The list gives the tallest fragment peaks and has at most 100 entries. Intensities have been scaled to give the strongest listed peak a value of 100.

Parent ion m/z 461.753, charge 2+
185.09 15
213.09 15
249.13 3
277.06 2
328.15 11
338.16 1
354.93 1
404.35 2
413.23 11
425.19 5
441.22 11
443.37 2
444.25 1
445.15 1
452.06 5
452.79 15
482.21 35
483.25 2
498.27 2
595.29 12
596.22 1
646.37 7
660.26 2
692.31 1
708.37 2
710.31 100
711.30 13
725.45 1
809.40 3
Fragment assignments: 338.16 is y2+ +YR; 425.19 is y3+ +S; 482.21 is y4+ +G; 595.29 is y5+ +I; 710.31 is y6+ +D; 809.40 is y7+ +V; 213.09 is b2+ +LV; 328.15 is b3+ +D; 441.22 is b4+ +I; 498.27 is b5+ +G; 692.31 is y6-H2O+; 185.09 is a2+; 413.23 is a4+; 452.79 is p-H2O++; 483.25 is y4+ isotope; 596.22 is y5+ isotope; 711.30 is y6+ isotope
Peptide call: LVDIGSYR
Reliability: 99%
Other candidates: none
Theoretical neutral mass: 921.4920 Da
Share of listed intensity explained: 90%
Cleavages seen: 6 of 7
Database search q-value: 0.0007

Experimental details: The peptides result from digestion with trypsin. The spectra come from LTQ Orbitrap Velos, and fragmentation was by CID. Fragments were measured at unit resolution, so match them within 0.5 m/z.